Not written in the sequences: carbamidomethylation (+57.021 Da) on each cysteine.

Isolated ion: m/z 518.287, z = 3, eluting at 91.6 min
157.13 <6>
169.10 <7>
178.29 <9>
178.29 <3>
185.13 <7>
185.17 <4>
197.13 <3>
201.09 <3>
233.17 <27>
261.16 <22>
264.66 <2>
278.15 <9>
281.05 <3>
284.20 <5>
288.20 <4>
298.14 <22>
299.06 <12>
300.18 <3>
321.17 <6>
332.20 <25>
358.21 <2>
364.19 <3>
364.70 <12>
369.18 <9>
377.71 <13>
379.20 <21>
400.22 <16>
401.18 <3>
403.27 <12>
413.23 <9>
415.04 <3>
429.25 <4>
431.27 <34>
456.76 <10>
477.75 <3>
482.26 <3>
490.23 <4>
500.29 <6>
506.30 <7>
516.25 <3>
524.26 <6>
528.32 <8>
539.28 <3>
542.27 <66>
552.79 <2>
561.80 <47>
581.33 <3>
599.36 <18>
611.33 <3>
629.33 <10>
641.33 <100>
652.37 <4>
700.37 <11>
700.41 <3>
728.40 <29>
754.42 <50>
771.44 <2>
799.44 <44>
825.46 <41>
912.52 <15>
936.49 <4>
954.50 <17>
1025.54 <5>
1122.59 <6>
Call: FLAVPAEALVYTMK, near certain
PTMs: none; Calculated mass: 1551.8371 Da; Share of listed intensity explained: 84%; Backbone bonds with an ion: 11 of 13; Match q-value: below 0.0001; Species: Escherichia coli
Labelled peaks: int(LA-CO) 157.13; int(PA) 169.10; int(LA) 185.13; int(VP) 197.13; int(AE) 201.09; a2 233.17; b2 261.16; y2 278.15; int(LAV) 284.20; int(PAE) 298.14; y5++ 321.17; b3 332.20; int(VYT) 364.19; int(PAEA) 369.18; y6++ 377.71; y3 379.20; a4 403.27; y7++ 413.23; b4 431.27; y8++ 477.75; int(PAEAL) 482.26; y4-H2O 524.26; b5 528.32; y4 542.27; y10-H2O++ 552.79; y10++ 561.80; int(PAEALV) 581.33; b6 599.36; y11++ 611.33; y5 641.33; a7 700.41; b7 728.40; y6 754.42; a8 771.44; b8 799.44; y7 825.46; b9 912.52; y8-H2O 936.49; y8 954.50; y9 1025.54; y10 1122.59

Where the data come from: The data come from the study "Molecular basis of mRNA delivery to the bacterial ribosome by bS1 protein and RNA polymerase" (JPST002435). The sample material stems from Escherichia coli. The study examines how the 30S ribosomal subunit is recruited to mRNAs by ribosomal protein bS1 and RNA polymerase, combining cryo-EM, single-molecule fluorescence and whole-cell cross-linking mass spectrometry. These runs are peptide size-exclusion fractions of one cross-linked E. coli sample enriched by RNA polymerase (RpoB) pull-down, each injected once or twice. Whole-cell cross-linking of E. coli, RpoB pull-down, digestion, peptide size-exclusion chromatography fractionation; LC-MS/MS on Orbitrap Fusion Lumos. Experimental condition: fraction: peptide SEC fraction 10. Proteolytic enzyme: trypsin. Fragmentation was carried out by HCD, with Orbitrap Fusion Lumos as the instrument.